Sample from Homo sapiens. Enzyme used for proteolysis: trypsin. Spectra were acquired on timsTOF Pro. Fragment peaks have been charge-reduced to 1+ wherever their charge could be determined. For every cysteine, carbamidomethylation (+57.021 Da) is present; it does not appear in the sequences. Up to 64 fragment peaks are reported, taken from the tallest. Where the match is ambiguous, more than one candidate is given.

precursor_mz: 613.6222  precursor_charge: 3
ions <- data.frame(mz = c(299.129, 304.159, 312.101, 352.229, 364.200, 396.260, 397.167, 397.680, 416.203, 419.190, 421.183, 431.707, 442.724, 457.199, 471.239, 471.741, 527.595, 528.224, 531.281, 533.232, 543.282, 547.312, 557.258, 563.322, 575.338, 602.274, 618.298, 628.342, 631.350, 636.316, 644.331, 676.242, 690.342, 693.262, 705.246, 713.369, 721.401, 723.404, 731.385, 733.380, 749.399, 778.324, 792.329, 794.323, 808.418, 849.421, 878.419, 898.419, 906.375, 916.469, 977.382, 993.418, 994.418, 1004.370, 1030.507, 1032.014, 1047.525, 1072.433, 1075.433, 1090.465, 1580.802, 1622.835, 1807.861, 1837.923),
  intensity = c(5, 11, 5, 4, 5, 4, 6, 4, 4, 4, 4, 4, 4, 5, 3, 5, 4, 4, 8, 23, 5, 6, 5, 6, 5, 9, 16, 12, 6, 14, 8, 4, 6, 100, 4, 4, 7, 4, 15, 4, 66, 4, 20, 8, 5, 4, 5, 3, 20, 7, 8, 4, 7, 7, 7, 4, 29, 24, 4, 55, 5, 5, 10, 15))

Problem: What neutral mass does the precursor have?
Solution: Computed: 1837.845 Da. Method: (m/z − 1.00728) × 3.

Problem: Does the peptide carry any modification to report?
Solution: Modifications to report: none.

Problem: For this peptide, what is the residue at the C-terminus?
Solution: Arginine, i.e. R.

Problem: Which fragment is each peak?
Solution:
m/z 304.159: y2
m/z 419.190: y3
m/z 533.232: y4
m/z 693.262: y5
m/z 792.329: y6
m/z 906.375: y7
m/z 993.418: y8
m/z 1090.465: y9
m/z 602.274: y10²⁺
m/z 636.316: b5
m/z 749.399: b6
m/z 1047.525: b9
m/z 676.242: y5-NH3
m/z 1072.433: y9-H2O
m/z 531.281: b4-H2O
m/z 618.298: b5-H2O
m/z 731.385: b6-H2O
m/z 916.469: b8-NH3
m/z 1030.507: b9-NH3
m/z 721.401: a6

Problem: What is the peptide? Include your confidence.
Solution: KFWSSLPSNVCNDER
Match probability: 0.99

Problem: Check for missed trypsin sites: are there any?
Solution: After K1; 1 in total.

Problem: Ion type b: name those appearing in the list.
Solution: b5, b6 and b9.